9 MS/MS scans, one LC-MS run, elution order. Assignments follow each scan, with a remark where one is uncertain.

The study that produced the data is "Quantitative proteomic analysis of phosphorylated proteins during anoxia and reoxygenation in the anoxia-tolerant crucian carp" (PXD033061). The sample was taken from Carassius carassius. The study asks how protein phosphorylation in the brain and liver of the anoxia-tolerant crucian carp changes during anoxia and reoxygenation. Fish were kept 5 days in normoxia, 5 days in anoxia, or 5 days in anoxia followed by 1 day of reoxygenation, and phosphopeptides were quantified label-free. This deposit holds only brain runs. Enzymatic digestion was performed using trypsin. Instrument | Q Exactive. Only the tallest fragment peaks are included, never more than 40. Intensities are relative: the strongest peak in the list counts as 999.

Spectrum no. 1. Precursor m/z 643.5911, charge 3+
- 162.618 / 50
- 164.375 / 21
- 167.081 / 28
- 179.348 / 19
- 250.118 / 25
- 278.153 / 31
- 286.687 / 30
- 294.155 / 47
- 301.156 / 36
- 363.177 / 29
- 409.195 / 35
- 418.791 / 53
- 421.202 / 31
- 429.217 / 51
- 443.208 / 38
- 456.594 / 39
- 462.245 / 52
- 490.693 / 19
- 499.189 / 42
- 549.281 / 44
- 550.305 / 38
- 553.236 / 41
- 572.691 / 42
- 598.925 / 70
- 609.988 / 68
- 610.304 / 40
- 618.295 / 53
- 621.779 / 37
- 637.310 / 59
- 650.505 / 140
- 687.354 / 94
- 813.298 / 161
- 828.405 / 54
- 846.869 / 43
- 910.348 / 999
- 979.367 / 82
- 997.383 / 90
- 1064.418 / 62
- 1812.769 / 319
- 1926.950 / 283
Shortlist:
- VGHS[Phospho]VSSPTSPC[Carbamidomethyl]EDMMK - 0.45
- VGHSVSS[Phospho]PTSPC[Carbamidomethyl]EDMMK - 0.35
- VGHSVS[Phospho]SPTSPC[Carbamidomethyl]EDMMK - 0.15
These differ only in where the modification sits.
Assignments (top candidate):
| m/z | ion |
|---|---|
| 278.153 | y2 |
| 409.195 | y3 |
| 813.298 | y6 |
| 910.348 | y7 |
| 997.383 | y8 |
| 499.189 | y8(2+) |
| 294.155 | b3 |
| 979.367 | y8-18 |
| 363.177 | b4-98 |
| 462.245 | b5-98 |
| 549.281 | b6-98 |

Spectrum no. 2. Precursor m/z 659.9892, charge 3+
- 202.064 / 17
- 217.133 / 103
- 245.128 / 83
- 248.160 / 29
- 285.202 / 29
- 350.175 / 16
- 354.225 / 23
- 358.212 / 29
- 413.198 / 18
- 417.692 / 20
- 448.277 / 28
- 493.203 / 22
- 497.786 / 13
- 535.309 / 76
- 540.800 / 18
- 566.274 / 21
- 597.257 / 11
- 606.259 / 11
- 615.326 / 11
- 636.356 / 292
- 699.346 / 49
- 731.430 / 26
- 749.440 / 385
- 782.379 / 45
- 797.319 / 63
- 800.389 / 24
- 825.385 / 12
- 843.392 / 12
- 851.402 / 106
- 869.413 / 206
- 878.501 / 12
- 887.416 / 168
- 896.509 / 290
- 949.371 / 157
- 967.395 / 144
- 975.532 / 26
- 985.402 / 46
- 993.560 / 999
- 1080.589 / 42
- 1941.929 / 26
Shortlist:
- RKS[Phospho]ETDTSPFLTSSLTK - 0.85
- RKSET[Phospho]DTSPFLTSSLTK - 0.15
These differ only in where the modification sits.
Assignments (top candidate):
| m/z | ion |
|---|---|
| 248.160 | y2 |
| 448.277 | y4 |
| 535.309 | y5 |
| 636.356 | y6 |
| 749.440 | y7 |
| 896.509 | y8 |
| 993.560 | y9 |
| 1080.589 | y10 |
| 540.800 | y10(2+) |
| 285.202 | b2 |
| 797.319 | b6 |
| 985.402 | b8 |
| 493.203 | b8(2+) |
| 731.430 | y7-18 |
| 878.501 | y8-18 |
| 354.225 | b3-98 |
| 699.346 | b6-98 |
| 350.175 | b6-98(2+) |
| 800.389 | b7-98 |
| 887.416 | b8-98 |
| 967.395 | b8-18 |
| 566.274 | b10-98(2+) |
| 606.259 | b10-18(2+) |
| 217.133 | internal-PF-28 |
| 245.128 | internal-PF |
| 358.212 | internal-PFL |

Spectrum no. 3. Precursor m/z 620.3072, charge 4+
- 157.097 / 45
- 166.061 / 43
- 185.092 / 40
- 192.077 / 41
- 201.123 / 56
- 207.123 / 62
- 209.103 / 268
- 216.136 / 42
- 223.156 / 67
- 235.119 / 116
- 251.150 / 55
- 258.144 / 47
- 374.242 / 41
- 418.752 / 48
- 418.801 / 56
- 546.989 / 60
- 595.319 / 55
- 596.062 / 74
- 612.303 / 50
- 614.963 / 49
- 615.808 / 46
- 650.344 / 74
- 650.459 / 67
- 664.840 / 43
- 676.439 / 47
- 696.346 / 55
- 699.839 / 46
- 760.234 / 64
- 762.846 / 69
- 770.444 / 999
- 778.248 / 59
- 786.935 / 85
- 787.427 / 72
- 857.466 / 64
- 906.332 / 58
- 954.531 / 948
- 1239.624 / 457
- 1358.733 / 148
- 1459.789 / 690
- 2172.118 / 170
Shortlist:
- AHS[Phospho]DEASKITGLPHPSPAVENLK - 0.75
- AHSDEAS[Phospho]KITGLPHPSPAVENLK - 0.15
These differ only in where the modification sits.
Assignments (top candidate):
| m/z | ion |
|---|---|
| 374.242 | y3 |
| 770.444 | y7 |
| 857.466 | y8 |
| 954.531 | y9 |
| 1358.733 | y13 |
| 1459.789 | y14 |
| 786.935 | y15(2+) |
| 209.103 | b2 |
| 778.248 | b7 |
| 906.332 | b8 |
| 762.846 | b14(2+) |
| 2172.118 | y21-98 |
| 760.234 | b7-18 |
| 615.808 | precursor-18(4+) |
| 157.097 | internal-PS-28 |
| 185.092 | internal-PS |
| 207.123 | internal-PH-28 |
| 216.136 | internal-SK |
| 235.119 | internal-PH |

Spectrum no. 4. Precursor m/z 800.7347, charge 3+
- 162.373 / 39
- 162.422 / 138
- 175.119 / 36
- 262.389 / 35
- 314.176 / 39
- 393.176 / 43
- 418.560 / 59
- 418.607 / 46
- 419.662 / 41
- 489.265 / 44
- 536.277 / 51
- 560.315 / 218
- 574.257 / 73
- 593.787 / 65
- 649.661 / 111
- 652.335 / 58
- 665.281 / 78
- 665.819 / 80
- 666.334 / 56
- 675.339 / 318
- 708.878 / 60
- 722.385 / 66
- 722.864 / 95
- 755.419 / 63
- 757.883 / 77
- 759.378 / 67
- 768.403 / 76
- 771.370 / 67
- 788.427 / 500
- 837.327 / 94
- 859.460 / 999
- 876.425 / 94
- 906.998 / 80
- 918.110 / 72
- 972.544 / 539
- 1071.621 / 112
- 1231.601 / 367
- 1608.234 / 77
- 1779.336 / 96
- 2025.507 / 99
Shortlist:
- YRLEKEES[Phospho]VDVLAIDNTAVR - 0.90
Assignments:
| m/z | ion |
|---|---|
| 175.119 | y1 |
| 560.315 | y5 |
| 675.339 | y6 |
| 788.427 | y7 |
| 859.460 | y8 |
| 972.544 | y9 |
| 1071.621 | y10 |
| 665.281 | b10(2+) |
| 771.370 | b12(2+) |
| 1231.601 | b10-98 |
| 722.385 | b12-98(2+) |
| 757.883 | b13-98(2+) |

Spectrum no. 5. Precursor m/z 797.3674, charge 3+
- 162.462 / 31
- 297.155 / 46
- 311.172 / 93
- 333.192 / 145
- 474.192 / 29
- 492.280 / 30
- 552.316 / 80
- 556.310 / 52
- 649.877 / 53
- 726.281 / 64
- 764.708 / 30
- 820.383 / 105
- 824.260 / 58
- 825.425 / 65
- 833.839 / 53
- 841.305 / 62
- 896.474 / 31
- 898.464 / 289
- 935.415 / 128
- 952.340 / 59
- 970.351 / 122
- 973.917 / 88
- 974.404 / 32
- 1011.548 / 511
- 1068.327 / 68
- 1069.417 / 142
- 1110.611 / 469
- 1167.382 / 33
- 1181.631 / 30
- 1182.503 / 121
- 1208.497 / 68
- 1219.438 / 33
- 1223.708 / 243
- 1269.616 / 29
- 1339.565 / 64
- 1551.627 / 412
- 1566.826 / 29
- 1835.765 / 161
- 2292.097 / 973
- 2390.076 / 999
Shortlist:
- ALLERGEELVLVEDHDRDS[Phospho]D - 0.90
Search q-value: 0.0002
Assignments:
| m/z | ion |
|---|---|
| 824.260 | y6 |
| 1068.327 | y8 |
| 1167.382 | y9 |
| 898.464 | b8 |
| 1011.548 | b9 |
| 1110.611 | b10 |
| 1223.708 | b11 |
| 1566.826 | b14 |
| 474.192 | y4-98 |
| 726.281 | y6-98 |
| 841.305 | y7-98 |
| 970.351 | y8-98 |
| 1069.417 | y9-98 |
| 1182.503 | y10-98 |
| 973.917 | y16-17(2+) |
| 764.708 | precursor-98(3+) |
| 2390.076 | precursor |

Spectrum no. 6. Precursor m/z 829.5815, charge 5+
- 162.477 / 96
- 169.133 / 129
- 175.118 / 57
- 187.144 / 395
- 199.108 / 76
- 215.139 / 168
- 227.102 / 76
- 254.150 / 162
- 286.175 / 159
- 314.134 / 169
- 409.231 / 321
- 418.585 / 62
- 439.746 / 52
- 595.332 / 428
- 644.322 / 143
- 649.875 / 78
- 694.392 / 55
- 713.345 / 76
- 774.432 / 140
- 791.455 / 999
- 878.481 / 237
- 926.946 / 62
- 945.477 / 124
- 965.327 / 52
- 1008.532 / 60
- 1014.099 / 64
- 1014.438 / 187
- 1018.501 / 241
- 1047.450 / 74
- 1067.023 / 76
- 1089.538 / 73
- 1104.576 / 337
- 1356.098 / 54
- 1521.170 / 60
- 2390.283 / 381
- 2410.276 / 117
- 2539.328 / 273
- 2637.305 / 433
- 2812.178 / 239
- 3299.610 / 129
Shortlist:
- TLAIELLDKANNPDHS[Phospho]THSDAEEDDIDPESPVSVPHR - 0.50
- TLAIELLDKANNPDHST[Phospho]HSDAEEDDIDPESPVSVPHR - 0.25
- TLAIELLDKANNPDHSTHS[Phospho]DAEEDDIDPESPVSVPHR - 0.15
These differ only in where the modification sits.
Assignments (top candidate):
| m/z | ion |
|---|---|
| 175.118 | y1 |
| 409.231 | y3 |
| 595.332 | y5 |
| 694.392 | y6 |
| 791.455 | y7 |
| 878.481 | y8 |
| 439.746 | y8(2+) |
| 1104.576 | y10 |
| 1047.450 | y19(2+) |
| 215.139 | b2 |
| 286.175 | b3 |
| 713.345 | b19(3+) |
| 2812.178 | b25 |
| 1014.099 | b27(3+) |
| 774.432 | y7-17 |
| 187.144 | a2 |
| 199.108 | internal-PE-28 |
| 227.102 | internal-PE |
| 314.134 | internal-PES |
| 1014.438 | b27(3+) 13C |

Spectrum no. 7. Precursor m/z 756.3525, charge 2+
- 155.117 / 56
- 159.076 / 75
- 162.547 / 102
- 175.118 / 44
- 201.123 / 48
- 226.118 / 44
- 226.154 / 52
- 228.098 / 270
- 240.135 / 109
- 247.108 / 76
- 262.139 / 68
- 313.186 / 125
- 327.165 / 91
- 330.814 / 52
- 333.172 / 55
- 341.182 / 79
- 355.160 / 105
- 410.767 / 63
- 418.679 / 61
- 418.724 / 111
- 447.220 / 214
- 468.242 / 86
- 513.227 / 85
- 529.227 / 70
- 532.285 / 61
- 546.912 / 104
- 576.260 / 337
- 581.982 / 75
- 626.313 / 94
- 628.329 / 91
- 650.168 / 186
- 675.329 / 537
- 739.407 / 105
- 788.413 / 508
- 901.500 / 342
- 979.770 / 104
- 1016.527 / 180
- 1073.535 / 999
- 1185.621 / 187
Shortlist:
- SAS[Phospho]LGDLLVENADK - 0.95
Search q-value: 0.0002
Assignments:
| m/z | ion |
|---|---|
| 262.139 | y2 |
| 333.172 | y3 |
| 447.220 | y4 |
| 576.260 | y5 |
| 675.329 | y6 |
| 788.413 | y7 |
| 901.500 | y8 |
| 1016.527 | y9 |
| 1073.535 | y10 |
| 159.076 | b2 |
| 628.329 | y12-98(2+) |
| 228.098 | b3-98 |
| 341.182 | b4-98 |
| 513.227 | b6-98 |
| 626.313 | b7-98 |
| 739.407 | b8-98 |

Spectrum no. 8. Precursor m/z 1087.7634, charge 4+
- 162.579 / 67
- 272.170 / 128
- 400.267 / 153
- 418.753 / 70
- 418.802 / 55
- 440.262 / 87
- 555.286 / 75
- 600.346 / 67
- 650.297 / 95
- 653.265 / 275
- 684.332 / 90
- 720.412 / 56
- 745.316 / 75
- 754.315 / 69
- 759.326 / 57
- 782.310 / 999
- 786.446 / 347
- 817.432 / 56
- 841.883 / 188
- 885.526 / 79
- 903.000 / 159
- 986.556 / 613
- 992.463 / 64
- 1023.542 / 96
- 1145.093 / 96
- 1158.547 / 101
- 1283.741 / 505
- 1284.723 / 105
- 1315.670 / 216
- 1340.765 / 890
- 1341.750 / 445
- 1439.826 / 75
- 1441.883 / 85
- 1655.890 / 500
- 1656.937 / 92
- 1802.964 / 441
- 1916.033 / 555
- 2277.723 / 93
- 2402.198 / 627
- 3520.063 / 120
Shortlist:
- SRT[Phospho]LDEPLS[Phospho]ETDTLDLNDQELFSEVGPSITVSVAEKPR - 0.30
- S[Phospho]RTLDEPLS[Phospho]ETDTLDLNDQELFSEVGPSITVSVAEKPR - 0.25
- SRT[Phospho]LDEPLSET[Phospho]DTLDLNDQELFSEVGPSITVSVAEKPR - 0.15
- S[Phospho]RTLDEPLSET[Phospho]DTLDLNDQELFSEVGPSITVSVAEKPR - 0.15
These differ only in where the modification sits.
Assignments (top candidate):
| m/z | ion |
|---|---|
| 272.170 | y2 |
| 400.267 | y3 |
| 600.346 | y5 |
| 786.446 | y7 |
| 885.526 | y8 |
| 986.556 | y9 |
| 1283.741 | y12 |
| 1340.765 | y13 |
| 1439.826 | y14 |
| 720.412 | y14(2+) |
| 1655.890 | y16 |
| 1802.964 | y17 |
| 1916.033 | y18 |
| 2402.198 | y22 |
| 1315.670 | y24(2+) |
| 653.265 | b5 |
| 782.310 | b6 |
| 992.463 | b8 |
| 440.262 | b4-98 |
| 555.286 | b5-98 |
| 684.332 | b6-98 |
| 754.315 | b13-98(2+) |

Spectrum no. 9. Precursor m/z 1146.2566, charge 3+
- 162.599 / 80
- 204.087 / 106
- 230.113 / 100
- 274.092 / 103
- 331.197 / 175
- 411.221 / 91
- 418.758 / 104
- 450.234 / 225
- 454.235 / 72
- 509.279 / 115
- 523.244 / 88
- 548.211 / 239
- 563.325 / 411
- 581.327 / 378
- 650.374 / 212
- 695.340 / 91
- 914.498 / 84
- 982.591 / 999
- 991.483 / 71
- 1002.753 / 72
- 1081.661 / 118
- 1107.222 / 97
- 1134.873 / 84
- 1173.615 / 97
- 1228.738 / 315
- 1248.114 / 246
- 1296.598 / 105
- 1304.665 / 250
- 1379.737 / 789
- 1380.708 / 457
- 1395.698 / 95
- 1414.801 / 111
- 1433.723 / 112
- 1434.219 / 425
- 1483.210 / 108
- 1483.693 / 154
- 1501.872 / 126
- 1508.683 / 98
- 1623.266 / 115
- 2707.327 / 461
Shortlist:
- SIS[Phospho]PTLPTSQSPSGSDISLSSVFVPLEAIKPSK - 0.30
- S[Phospho]ISPTLPTSQSPSGSDISLSSVFVPLEAIKPSK - 0.25
These differ only in where the modification sits.
Assignments (top candidate):
| m/z | ion |
|---|---|
| 331.197 | y3 |
| 982.591 | y9 |
| 1081.661 | y10 |
| 1228.738 | y11 |
| 1501.872 | y14 |
| 1379.737 | y27(2+) |
| 548.211 | b5-18 |
| 581.327 | b6-98 |